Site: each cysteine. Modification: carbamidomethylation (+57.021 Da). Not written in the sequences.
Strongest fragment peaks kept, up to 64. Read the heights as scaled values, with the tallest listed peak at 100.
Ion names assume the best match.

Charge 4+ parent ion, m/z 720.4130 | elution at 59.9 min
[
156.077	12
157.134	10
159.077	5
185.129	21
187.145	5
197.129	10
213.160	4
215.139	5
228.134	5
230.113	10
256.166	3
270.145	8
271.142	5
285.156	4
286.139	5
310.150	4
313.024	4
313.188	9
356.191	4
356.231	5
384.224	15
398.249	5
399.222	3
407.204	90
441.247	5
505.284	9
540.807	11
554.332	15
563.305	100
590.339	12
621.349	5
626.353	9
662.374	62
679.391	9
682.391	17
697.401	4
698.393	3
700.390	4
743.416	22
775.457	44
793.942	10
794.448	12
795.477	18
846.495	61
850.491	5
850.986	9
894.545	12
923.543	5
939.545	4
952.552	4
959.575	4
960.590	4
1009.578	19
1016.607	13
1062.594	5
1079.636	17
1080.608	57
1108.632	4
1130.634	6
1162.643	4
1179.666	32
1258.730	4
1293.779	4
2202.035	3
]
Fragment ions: y1 +H at 156.077 | y3 +PG at 310.150 | y4 +P at 407.204 | y5 +R at 563.305 | y6 +V at 662.374 | y7 +L at 775.457 | y8 +A at 846.495 | y9 +L at 959.575 | y10 +G at 1016.607 | y11 +N at 1130.634 | y13^2+ +VQ at 679.391 | y15^2+ +GA at 743.416 | y16^2+ +T at 793.942 | y17^2+ +L at 850.491 | b2 +LA at 185.129 | b3 +A at 256.166 | b4 +G at 313.188 | b5 +A at 384.224 | b6 +G at 441.247 | b7 +L at 554.332 | b8 +Q at 682.391 | b9 +L at 795.477 | b10 +V at 894.545 | b11 +D at 1009.578 | b12 +A at 1080.608 | b13 +V at 1179.666 | y12-NH3^2+ at 621.349 | b12-H2O at 1062.594 | b13-NH3 at 1162.643 | a2 at 157.134 | a5 at 356.231 | int(TG) at 159.077 | int(LT-CO) at 187.145 | int(LT-H2O) at 197.129 | int(LV) at 213.160 | int(LT) at 215.139 | int(VQ) at 228.134 | int(TGA) at 230.113 | int(AAGA) at 271.142 | int(NGL) at 285.156 | int(VDA) at 286.139 | int(GAVQ) at 356.191 | int(LVDA) at 399.222 | y16^2+ isotope at 794.448 | y17^2+ isotope at 850.986
Rank 1: LAAGAGLQLVDAVLTGAVQNGLALVRPPGH [very strong, 99%]
Theoretical neutral mass: 2877.6189 Da
Mass error: +1.4 ppm
Residues the ladder does not order: L1-A2, G16-A17, V18-Q19, P28-G29

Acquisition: Sample origin: Homo sapiens. Fragmented using HCD.